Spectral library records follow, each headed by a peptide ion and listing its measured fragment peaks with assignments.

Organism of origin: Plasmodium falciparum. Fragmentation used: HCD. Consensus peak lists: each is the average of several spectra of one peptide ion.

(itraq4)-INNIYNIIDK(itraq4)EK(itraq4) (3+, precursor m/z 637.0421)
mass=110.071;height=0.06
mass=130.065;height=0.07
mass=136.076;height=0.41 <imm(Y)>
mass=141.102;height=0.06
mass=145.108;height=0.17 <tag ion>
mass=175.119;height=0.12
mass=246.192;height=0.06
mass=291.214;height=0.88 <y1>
mass=346.731;height=0.48 <y3++>
mass=359.240;height=0.06
mass=362.252;height=0.12
mass=388.231;height=0.19
mass=390.283;height=0.10
mass=392.263;height=0.06
mass=402.246;height=0.17 <y2-H2O>
mass=404.300;height=0.26
mass=405.257;height=0.37
mass=420.255;height=0.07 <y2>
mass=421.259;height=0.07
mass=438.283;height=0.08
mass=451.246;height=0.06
mass=454.278;height=0.11
mass=460.786;height=0.12 <y5++>
mass=486.279;height=0.31 <b3>
mass=517.328;height=0.06 <y6++>
mass=521.322;height=0.06
mass=538.279;height=0.09
mass=545.281;height=0.08
mass=545.320;height=0.23
mass=548.355;height=0.09
mass=549.315;height=0.45
mass=568.321;height=1.00
mass=571.366;height=0.09 <a4>
mass=574.350;height=0.09 <y7++>
mass=599.363;height=0.38 <b4>
mass=616.350;height=0.13
mass=619.282;height=0.19
mass=620.351;height=0.31
mass=623.352;height=0.10
mass=628.340;height=0.11
mass=631.039;height=0.10 <p-H2O+++>
mass=631.367;height=0.25 <p-NH3+++>
mass=631.426;height=0.07
mass=635.334;height=0.16
mass=655.882;height=0.17 <y8++>
mass=658.404;height=0.07
mass=679.425;height=0.14
mass=681.406;height=0.23
mass=692.454;height=0.24 <y3>
mass=730.495;height=0.08
mass=748.411;height=0.33
mass=762.428;height=0.10 <b5>
mass=768.437;height=0.22
mass=772.441;height=0.06
mass=792.509;height=0.07
mass=807.482;height=0.19 <y4>
mass=826.466;height=0.16 <y11++>
mass=833.413;height=0.10
mass=859.481;height=0.09
mass=877.476;height=0.07
mass=883.009;height=0.16
mass=920.564;height=0.16 <y5>
mass=946.508;height=0.06
mass=1026.499;height=0.10
Posterior probability: 0.99

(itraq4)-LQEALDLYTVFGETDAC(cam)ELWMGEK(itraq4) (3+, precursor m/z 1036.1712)
mass=110.072;height=0.12
mass=127.087;height=0.08
mass=129.102;height=0.10
mass=136.076;height=0.43 <imm(Y)>
mass=143.082;height=0.22
mass=145.108;height=0.13 <tag ion>
mass=157.097;height=0.05
mass=159.092;height=0.07 <imm(W)>
mass=173.056;height=0.07
mass=173.128;height=0.04 <internal TV-CO>
mass=175.119;height=0.08
mass=187.071;height=0.07 <internal GE>
mass=191.082;height=0.04
mass=201.123;height=0.11 <internal TV>
mass=205.097;height=0.06 <internal FG>
mass=213.087;height=0.04
mass=215.139;height=0.07 <internal EL-CO>
mass=217.082;height=0.04 <internal TD>
mass=226.119;height=0.07
mass=228.134;height=0.04
mass=228.182;height=0.06
mass=229.119;height=0.11 <internal LD>
mass=240.135;height=0.08
mass=243.134;height=0.05 <internal EL>
mass=247.108;height=0.11 <internal YT-H2O>
mass=256.165;height=0.08
mass=265.118;height=0.04 <internal YT>
mass=286.139;height=0.07
mass=288.119;height=0.04 <internal GET>
mass=290.081;height=0.08 <internal C(cam)E>
mass=291.215;height=0.72 <y1>
mass=328.187;height=0.09
mass=334.140;height=0.05 <internal FGE>
mass=360.191;height=0.07
mass=371.193;height=0.26
mass=378.247;height=0.08
mass=386.253;height=0.08 <b2>
mass=392.263;height=0.05
mass=402.247;height=0.08 <y2-H2O>
mass=403.165;height=0.07 <internal C(cam)EL>
mass=420.258;height=0.17 <y2>
mass=477.280;height=0.48 <y3>
mass=484.277;height=0.06
mass=515.295;height=0.22 <b3>
mass=534.301;height=0.18
mass=586.332;height=0.42 <b4>
mass=596.324;height=0.04
mass=599.365;height=0.04
mass=608.320;height=0.35 <y4>
mass=647.386;height=0.10
mass=699.418;height=0.23 <b5>
mass=794.401;height=0.28 <y5>
mass=810.448;height=0.06
mass=811.441;height=0.06
mass=814.444;height=1.00 <b6>
mass=907.484;height=0.11 <y6>
mass=927.529;height=0.40 <b7>
mass=1090.593;height=0.11 <b8>
mass=1173.629;height=0.18 <b9-H2O>
mass=1196.556;height=0.06 <y8>
mass=1216.570;height=0.04
mass=1267.594;height=0.04 <y9>
mass=1272.579;height=0.07
mass=1273.583;height=0.09
Posterior probability: 0.99

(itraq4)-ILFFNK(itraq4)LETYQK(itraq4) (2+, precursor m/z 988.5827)
mass=110.071;height=0.35
mass=136.076;height=0.33 <imm(Y)>
mass=145.109;height=0.66 <tag ion>
mass=145.114;height=0.48
mass=173.129;height=0.09
mass=173.519;height=0.22
mass=175.109;height=0.12
mass=175.119;height=0.18
mass=183.150;height=0.10
mass=201.124;height=0.09
mass=215.140;height=0.10
mass=228.185;height=0.22
mass=229.155;height=0.30
mass=230.199;height=0.22 <a1>
mass=258.193;height=0.50 <b1>
mass=272.162;height=0.10
mass=291.215;height=1.00 <y1>
mass=301.200;height=0.21
mass=371.279;height=0.37 <b2>
mass=401.263;height=0.14 <y2-H2O>
mass=402.247;height=0.28 <y2-NH3>
mass=404.301;height=0.17
mass=406.222;height=0.10
mass=419.275;height=0.34 <y2>
mass=490.353;height=0.25 <a3>
mass=501.282;height=0.11
mass=515.296;height=0.29
mass=518.347;height=0.45 <b3>
mass=572.316;height=0.16
mass=582.337;height=0.29 <y3>
mass=584.345;height=0.09
mass=614.400;height=0.09
mass=628.382;height=0.19
mass=637.423;height=0.10 <a4>
mass=645.334;height=0.09
mass=647.400;height=0.10 <b8++>
mass=665.424;height=0.13 <b4>
mass=683.387;height=0.41 <y4>
mass=685.401;height=0.14
mass=689.340;height=0.22
mass=690.343;height=0.33
mass=691.344;height=0.40
mass=697.925;height=0.09 <b9++>
mass=703.957;height=0.16
mass=729.914;height=0.16 <y9++>
mass=758.420;height=0.16
mass=779.458;height=0.23 <b5>
mass=803.447;height=0.30 <y10++>
mass=812.429;height=0.27 <y5>
mass=822.391;height=0.10
mass=823.381;height=0.12
mass=859.987;height=0.16 <y11++>
mass=925.515;height=0.38 <y6>
mass=945.562;height=0.14
mass=966.566;height=0.09
mass=971.535;height=0.36
mass=979.582;height=0.20 <p-H2O++>
mass=980.075;height=0.43 <p-NH3++>
mass=1051.658;height=0.31 <b6>
mass=1164.744;height=0.12 <b7>
mass=1197.711;height=0.14 <y7>
mass=1293.785;height=0.16 <b8>
mass=1311.751;height=0.21 <y8>
mass=1458.830;height=0.10 <y9>
Posterior probability: 0.99